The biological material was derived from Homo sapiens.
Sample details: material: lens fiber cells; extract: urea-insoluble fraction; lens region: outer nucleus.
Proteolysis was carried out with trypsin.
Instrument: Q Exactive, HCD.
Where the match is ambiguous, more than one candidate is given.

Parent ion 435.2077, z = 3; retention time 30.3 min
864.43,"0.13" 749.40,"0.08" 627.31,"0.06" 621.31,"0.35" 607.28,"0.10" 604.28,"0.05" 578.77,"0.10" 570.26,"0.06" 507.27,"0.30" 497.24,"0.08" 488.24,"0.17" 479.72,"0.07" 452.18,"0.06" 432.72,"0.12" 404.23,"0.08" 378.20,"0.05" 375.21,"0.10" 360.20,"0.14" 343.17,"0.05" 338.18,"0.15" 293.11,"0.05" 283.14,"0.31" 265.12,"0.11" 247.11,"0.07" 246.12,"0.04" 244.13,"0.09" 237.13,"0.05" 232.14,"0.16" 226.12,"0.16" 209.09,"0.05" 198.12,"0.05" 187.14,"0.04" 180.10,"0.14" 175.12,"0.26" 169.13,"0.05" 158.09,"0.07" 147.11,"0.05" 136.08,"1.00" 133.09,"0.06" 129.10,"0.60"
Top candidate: FYEDKNFQGR
Confidence in the match: 99%
Modifications: none
Elemental formula: C59H82N16O18
Matched intensity: 66%
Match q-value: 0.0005
Specificity: one end was not made by the enzyme
Residues whose order the peaks leave open: none
Marked peaks: 175.12: y1 +R | 232.14: y2 +G | 360.20: y3 +Q | 507.27: y4 +F | 621.31: y5 +N | 749.40: y6 +K | 375.21: y6++ | 864.43: y7 +D | 432.72: y7++ | 497.24: y8++ +E | 578.77: y9++ +Y | 158.09: y1-NH3 | 343.17: y3-NH3 | 604.28: y5-NH3 | 488.24: y8-H2O++ | 570.26: y9-NH3++ | 283.14: a2 | 244.13: int. DK | 265.12: int. YE-CO | 293.11: int. YE | 136.08: imm(Y)